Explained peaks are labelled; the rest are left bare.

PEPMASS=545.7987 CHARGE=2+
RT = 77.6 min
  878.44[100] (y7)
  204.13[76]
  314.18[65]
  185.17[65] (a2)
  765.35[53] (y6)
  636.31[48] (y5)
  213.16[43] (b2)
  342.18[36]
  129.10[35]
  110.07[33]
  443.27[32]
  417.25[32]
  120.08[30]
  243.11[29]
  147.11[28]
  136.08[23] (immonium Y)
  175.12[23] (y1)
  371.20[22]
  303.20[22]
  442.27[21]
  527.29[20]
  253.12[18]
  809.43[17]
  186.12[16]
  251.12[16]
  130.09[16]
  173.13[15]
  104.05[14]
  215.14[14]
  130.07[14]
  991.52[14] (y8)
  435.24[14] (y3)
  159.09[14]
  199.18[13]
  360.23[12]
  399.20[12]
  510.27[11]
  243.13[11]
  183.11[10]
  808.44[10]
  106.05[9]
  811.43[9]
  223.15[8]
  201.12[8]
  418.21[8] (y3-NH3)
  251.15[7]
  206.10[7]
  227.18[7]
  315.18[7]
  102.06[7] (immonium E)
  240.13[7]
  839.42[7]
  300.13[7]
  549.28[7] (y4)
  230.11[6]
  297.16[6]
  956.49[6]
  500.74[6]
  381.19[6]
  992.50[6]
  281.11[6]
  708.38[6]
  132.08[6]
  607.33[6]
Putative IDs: {"VLLESNPYR": 0.99}
Elemental formula: C49H79N13O15
Precursor mass error: +0.9 ppm
Backbone bonds with an ion: 7 of 8
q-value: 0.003
Cleavage: one end was not made by the enzyme
Order taken from the database: P7-Y8

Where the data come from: enzyme=trypsin. Acquisition details: instrument Q Exactive, fragmentation HCD.